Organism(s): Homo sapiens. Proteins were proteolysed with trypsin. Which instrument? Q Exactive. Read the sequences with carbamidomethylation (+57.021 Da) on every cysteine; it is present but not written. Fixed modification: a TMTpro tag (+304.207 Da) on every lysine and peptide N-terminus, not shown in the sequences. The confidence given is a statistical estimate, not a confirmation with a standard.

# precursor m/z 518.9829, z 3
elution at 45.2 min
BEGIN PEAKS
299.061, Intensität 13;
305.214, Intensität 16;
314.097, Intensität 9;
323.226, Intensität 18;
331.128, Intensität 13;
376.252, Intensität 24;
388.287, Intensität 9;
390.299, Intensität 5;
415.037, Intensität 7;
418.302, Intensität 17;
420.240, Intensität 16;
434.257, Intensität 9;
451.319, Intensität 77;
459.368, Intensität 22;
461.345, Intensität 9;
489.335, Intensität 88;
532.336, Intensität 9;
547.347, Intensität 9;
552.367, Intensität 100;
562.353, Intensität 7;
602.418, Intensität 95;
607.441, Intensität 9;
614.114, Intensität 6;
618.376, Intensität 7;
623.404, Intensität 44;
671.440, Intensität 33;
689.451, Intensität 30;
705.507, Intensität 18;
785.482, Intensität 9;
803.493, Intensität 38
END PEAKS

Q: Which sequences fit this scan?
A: AILSNEATK - 99%

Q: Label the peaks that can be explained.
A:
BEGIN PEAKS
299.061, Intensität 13 [unknown];
305.214, Intensität 16 [intact tag];
314.097, Intensität 9 [unknown];
323.226, Intensität 18 [unknown];
331.128, Intensität 13 [unknown];
376.252, Intensität 24 [b1];
388.287, Intensität 9 [unknown];
390.299, Intensität 5 [unknown];
415.037, Intensität 7 [unknown];
418.302, Intensität 17 [unknown];
420.240, Intensität 16 [unknown];
434.257, Intensität 9 [unknown];
451.319, Intensität 77 [y1];
459.368, Intensität 22 [unknown];
461.345, Intensität 9 [a2];
489.335, Intensität 88 [b2];
532.336, Intensität 9 [unknown];
547.347, Intensität 9 [unknown];
552.367, Intensität 100 [y2];
562.353, Intensität 7 [unknown];
602.418, Intensität 95 [b3];
607.441, Intensität 9 [unknown];
614.114, Intensität 6 [unknown];
618.376, Intensität 7 [unknown];
623.404, Intensität 44 [y3];
671.440, Intensität 33 [b4-H2O];
689.451, Intensität 30 [b4];
705.507, Intensität 18 [unknown];
785.482, Intensität 9 [b5-H2O];
803.493, Intensität 38 [b5]
END PEAKS

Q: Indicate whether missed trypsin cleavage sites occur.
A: The peptide contains none.

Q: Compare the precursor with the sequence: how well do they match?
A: Computed m/z 518.9831, giving -0.3 ppm error.